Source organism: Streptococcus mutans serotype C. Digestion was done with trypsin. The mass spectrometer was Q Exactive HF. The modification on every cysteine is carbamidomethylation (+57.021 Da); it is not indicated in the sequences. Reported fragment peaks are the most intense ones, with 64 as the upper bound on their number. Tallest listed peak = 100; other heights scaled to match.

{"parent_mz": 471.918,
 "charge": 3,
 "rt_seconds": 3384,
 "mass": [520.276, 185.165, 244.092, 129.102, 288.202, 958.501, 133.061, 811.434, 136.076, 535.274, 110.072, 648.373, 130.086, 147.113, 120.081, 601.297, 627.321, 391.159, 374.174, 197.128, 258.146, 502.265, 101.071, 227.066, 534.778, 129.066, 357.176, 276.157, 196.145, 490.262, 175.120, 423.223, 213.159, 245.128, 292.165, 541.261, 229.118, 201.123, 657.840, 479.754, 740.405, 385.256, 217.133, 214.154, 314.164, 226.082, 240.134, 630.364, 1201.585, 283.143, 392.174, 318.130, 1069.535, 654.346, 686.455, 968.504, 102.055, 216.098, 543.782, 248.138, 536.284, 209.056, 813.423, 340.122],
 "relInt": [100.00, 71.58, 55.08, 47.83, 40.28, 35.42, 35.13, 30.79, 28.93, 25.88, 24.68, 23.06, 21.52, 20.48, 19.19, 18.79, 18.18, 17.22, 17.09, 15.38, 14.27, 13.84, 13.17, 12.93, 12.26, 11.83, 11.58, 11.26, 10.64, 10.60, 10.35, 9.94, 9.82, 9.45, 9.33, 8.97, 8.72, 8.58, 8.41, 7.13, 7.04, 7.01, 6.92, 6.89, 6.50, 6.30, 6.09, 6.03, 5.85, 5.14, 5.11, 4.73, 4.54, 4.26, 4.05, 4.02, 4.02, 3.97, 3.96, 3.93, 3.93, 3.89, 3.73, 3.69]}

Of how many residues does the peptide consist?
The peptide is 11 residues long.

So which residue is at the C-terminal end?
Residue: lysine (K).

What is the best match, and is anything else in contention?
VIDQFYKPFEK
Assignment confidence: 99%

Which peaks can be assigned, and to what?
y1 +K 147.113, y2 +E 276.157, y3 +F 423.223, y4 +P 520.276, y5 +K 648.373, y6 +Y 811.434, y7 +F 958.501, y7 2+ 479.754, y8 2+ +Q 543.782, y9 +D 1201.585, y9 2+ 601.297, y10 2+ +I 657.840, b2 +VI 213.159, y1-H2O 129.102, y1-NH3 130.086, y2-H2O 258.146, y4-H2O 502.265, y5-H2O 630.364, y8-NH3 1069.535, y8-H2O 2+ 534.778, y8-NH3 2+ 535.274, a2 185.165, internal ID-CO 201.123, internal DQ-CO 216.098, internal PF-CO 217.133, internal ID 229.118, internal DQ 244.092, internal PF 245.128, internal YK 292.165, internal IDQ 357.176, internal DQF 391.159, internal FYKP 536.284, imm. Q 101.071, imm. E 102.055, imm. F 120.081, imm. Y 136.076

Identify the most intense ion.
Ion: y4. m/z: 520.276. Corresponds to the last 4 residues (PFEK), charge 1+.

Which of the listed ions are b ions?
b2.

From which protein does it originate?
DNA topoisomerase 1 (topA, A0AAX1K4Q7), residues 557 to 567.

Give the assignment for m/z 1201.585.
You are looking at y9 at m/z 1201.585, which corresponds to the last 9 residues (DQFYKPFEK), charge 1+.